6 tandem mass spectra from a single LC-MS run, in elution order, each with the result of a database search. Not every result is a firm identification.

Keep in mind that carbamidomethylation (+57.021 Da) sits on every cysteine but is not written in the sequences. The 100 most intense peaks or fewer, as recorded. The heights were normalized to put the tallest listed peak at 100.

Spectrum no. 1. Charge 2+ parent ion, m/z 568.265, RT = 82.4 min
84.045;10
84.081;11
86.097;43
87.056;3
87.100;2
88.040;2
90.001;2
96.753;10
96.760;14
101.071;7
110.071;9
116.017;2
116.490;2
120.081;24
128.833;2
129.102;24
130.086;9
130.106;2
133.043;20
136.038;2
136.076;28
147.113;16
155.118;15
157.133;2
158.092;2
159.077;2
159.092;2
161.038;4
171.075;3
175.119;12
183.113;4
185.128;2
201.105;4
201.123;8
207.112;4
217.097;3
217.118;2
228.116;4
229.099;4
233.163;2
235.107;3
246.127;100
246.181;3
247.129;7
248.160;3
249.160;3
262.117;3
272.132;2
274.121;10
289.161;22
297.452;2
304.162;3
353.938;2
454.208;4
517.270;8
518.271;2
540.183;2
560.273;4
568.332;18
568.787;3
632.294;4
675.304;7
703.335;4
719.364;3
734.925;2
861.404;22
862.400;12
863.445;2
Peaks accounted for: {"246.127": "a2", "86.097": "imm L/I", "289.161": "y2", "861.404": "y8", "133.043": "a1", "175.119": "y1", "274.121": "b2", "201.123": "internal-IS", "517.270": "y4", "247.129": "a2 iso1", "183.113": "internal-IS-H2O", "703.335": "y6", "632.294": "y5", "87.056": "imm N", "159.077": "internal-SA", "272.132": "y2-NH3", "88.040": "imm D", "158.092": "y1-NH3", "87.100": "imm L/I iso1", "518.271": "y4 iso1"}
Leading candidate: CISAADIDNR as its M+1 isotope
Confidence: confident
Competing matches: none close
Bond coverage: 6 of 9
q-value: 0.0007
Neutral mass: 1134.515 Da (M+1 peak)

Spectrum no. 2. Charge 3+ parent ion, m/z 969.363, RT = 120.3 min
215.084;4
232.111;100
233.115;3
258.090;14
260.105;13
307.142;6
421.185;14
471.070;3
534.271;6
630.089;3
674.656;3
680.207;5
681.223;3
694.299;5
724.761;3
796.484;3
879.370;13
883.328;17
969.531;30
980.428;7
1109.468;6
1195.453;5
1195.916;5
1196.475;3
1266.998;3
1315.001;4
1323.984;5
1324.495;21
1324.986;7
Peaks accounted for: {"232.111": "a2", "421.185": "y3", "258.090": "internal-PC", "879.370": "y7", "260.105": "b2", "980.428": "y8", "1109.468": "y9", "307.142": "y2", "534.271": "y4", "1195.453": "y20++", "1323.984": "y22++", "694.299": "y5", "233.115": "a2 iso1"}
Leading candidate: CVPCFCN(deam)GHSTDCNSETGQCINCK
Confidence: likely
Competing matches: CVPCFCNGHSTDCN(deam)SETGQCINCK [unlikely]
Neutral mass: 2905.067 Da

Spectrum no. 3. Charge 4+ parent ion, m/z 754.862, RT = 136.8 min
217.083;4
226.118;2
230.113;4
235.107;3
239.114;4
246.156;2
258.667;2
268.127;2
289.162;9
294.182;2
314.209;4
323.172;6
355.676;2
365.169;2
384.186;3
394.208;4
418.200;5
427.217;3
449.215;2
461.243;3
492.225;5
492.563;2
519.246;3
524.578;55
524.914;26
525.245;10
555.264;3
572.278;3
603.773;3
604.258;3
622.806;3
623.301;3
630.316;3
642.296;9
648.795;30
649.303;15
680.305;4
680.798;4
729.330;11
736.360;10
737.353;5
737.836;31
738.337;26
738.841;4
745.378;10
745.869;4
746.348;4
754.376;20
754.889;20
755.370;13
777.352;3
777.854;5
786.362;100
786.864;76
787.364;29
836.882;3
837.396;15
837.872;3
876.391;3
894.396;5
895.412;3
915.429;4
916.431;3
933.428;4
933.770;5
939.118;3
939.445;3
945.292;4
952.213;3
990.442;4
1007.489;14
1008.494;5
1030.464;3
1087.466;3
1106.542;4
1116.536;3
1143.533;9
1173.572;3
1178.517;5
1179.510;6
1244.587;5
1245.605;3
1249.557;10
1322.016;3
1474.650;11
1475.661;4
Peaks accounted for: {"786.362": "y14++", "786.864": "y14++ iso1", "524.578": "y14+++", "737.836": "y13++", "787.364": "y14++ iso2", "738.337": "y13++ iso1", "524.914": "y14+++ iso1", "1474.650": "y13", "729.330": "y6", "1249.557": "y11", "525.245": "y14+++ iso2", "642.296": "y5", "289.162": "y2", "323.172": "internal-PPQ", "777.854": "y14-NH3++", "894.396": "y16++", "492.225": "y13+++", "1178.517": "y10", "418.200": "y3", "1475.661": "y13 iso1", "990.442": "y8", "314.209": "b3", "738.841": "y13++ iso2", "680.798": "y12-NH3++", "217.083": "internal-ES", "394.208": "internal-PPQA", "680.305": "y12-H2O++", "555.264": "y4", "836.882": "y15++", "777.352": "y14-H2O++", "876.391": "y7", "235.107": "internal-FS", "427.217": "internal-PTID", "939.445": "y26+++ iso1", "384.186": "internal-PQAS", "939.118": "y26+++", "226.118": "internal-PQ", "365.169": "y6++", "492.563": "y13+++ iso1"}
Leading candidate: TVIGESKDSPTIDTPPQASTNFSSHENR as its M+1 isotope
Confidence: confident
Competing matches: none close
Bond coverage: 15 of 27
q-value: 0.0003
Neutral mass: 3015.419 Da (M+1 peak)

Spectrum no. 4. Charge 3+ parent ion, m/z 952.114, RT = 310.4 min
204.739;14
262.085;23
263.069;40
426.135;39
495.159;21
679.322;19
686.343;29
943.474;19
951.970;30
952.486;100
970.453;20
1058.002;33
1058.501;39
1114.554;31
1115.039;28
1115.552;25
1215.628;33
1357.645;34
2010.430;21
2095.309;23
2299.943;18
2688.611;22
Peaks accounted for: {"263.069": "b2", "1058.501": "y19++ iso1", "426.135": "b3", "1357.645": "y12", "1058.002": "y19++", "1114.554": "y20++", "686.343": "y6", "262.085": "internal-CT", "495.159": "b4-H2O", "679.322": "y12++"}
Leading candidate: M(ox)DYSIINEGDLTKPCTAEIPADIDR as its M+1 isotope
Confidence: probable
Competing matches: none close
Bond coverage: 6 of 24
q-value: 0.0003
Neutral mass: 2853.320 Da (M+1 peak)

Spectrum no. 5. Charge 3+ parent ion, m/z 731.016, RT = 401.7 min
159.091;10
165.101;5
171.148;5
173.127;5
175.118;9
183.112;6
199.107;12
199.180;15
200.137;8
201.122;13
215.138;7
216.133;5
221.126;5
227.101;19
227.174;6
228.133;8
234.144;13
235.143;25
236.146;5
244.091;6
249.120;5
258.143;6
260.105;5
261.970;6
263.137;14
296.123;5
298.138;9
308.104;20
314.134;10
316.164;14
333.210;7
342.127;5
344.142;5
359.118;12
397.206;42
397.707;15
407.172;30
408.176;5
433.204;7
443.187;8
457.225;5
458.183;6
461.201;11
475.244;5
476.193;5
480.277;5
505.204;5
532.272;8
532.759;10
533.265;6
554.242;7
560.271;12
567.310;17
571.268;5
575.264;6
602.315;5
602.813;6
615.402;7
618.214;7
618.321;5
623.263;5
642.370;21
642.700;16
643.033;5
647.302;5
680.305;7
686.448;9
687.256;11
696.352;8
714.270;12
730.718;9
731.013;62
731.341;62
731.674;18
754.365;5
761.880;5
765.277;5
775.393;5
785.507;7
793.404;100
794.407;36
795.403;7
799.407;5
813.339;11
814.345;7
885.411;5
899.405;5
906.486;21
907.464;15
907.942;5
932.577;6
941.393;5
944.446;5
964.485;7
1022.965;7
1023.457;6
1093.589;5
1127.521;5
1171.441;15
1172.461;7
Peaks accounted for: {"793.404": "y7", "397.206": "y7++", "794.407": "y7 iso1", "407.172": "b3", "906.486": "y8", "308.104": "b2", "567.310": "y5", "397.707": "y7++ iso1", "1171.441": "b9", "234.144": "y2", "714.270": "b5", "359.118": "internal-QDD", "560.271": "internal-PESFV", "813.339": "b6", "461.201": "internal-PESF", "314.134": "internal-PES", "696.352": "y6", "333.210": "y3", "795.403": "y7 iso2", "554.242": "b4", "814.345": "b6 iso1", "458.183": "internal-VQDD", "775.393": "y7-H2O", "457.225": "internal-DDII", "408.176": "b3 iso1", "941.393": "b7", "647.302": "internal-PESFVS", "296.123": "internal-PES-H2O", "344.142": "internal-DDI", "480.277": "y4", "216.133": "y2-H2O"}
Leading candidate: FCVFCVQDDIIPESFVSK as its M+1 isotope
Confidence: confident
Competing matches: none close
Bond coverage: 14 of 17
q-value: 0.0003
Neutral mass: 2190.026 Da (M+1 peak)

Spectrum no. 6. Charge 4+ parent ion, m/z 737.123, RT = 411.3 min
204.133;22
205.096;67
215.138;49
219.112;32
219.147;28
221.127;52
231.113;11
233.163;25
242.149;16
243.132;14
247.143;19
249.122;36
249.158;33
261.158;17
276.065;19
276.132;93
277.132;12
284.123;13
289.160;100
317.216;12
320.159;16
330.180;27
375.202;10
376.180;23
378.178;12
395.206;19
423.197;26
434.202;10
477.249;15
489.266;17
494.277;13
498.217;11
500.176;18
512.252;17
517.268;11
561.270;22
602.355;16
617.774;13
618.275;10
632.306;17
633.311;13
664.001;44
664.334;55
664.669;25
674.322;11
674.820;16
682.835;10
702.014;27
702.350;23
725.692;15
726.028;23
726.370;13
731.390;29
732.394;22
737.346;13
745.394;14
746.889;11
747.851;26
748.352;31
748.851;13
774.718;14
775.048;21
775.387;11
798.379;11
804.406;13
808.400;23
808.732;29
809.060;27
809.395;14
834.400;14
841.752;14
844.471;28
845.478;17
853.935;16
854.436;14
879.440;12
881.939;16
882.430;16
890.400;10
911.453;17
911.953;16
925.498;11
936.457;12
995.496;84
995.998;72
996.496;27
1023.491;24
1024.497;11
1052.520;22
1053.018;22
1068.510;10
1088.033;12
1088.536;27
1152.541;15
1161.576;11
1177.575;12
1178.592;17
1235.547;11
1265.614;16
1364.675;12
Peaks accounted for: {"289.160": "y2", "276.132": "b3", "995.496": "y18++", "995.998": "y18++ iso1", "205.096": "b2", "664.334": "y18+++ iso1", "221.127": "internal-TF-CO", "215.138": "internal-LE-CO", "664.001": "y18+++", "249.122": "internal-TF", "219.112": "internal-FA", "808.732": "y22+++ iso1", "219.147": "internal-FV-CO", "996.496": "y18++ iso2", "1088.536": "y20++ iso1", "702.014": "y19+++", "809.060": "y22+++ iso2", "423.197": "b4", "664.669": "y18+++ iso2", "1023.491": "y9", "726.028": "y20+++ iso1", "702.350": "y19+++ iso1", "808.400": "y22+++", "1052.520": "b10", "775.048": "y21+++ iso1", "247.143": "internal-FV", "395.206": "a4", "911.453": "y16++", "512.252": "y9++", "1265.614": "y11", "242.149": "internal-QL", "911.953": "y16++ iso1", "674.820": "y12-NH3++ iso1", "853.935": "y15++", "320.159": "internal-TFA", "725.692": "y20+++", "1152.541": "y10", "243.132": "internal-LE", "854.436": "y15++ iso1", "774.718": "y21+++", "809.395": "y22+++ iso3", "284.123": "internal-PAD", "804.406": "y14++", "879.440": "y7", "1088.033": "y20++", "936.457": "y8", "1364.675": "y12", "498.217": "internal-PADVD", "231.113": "internal-TF-H2O", "775.387": "y21+++ iso2", "517.268": "y4", "746.889": "y13++", "674.322": "y12-NH3++", "1161.576": "y21++", "1024.497": "y9 iso1", "682.835": "y12++", "434.202": "internal-TFAN"}
Leading candidate: GFAFVTFANPADVDKVLESGPHQLDNR as its M+1 isotope
Confidence: confident
Competing matches: none close
Bond coverage: 21 of 26
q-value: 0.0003
Neutral mass: 2944.463 Da (M+1 peak)

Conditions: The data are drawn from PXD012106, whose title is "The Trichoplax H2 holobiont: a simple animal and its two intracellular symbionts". The specimen is from Trichoplax sp. H2. Proteolysis: trypsin. For these measurements the instrument was Q Exactive and fragmentation was done by HCD.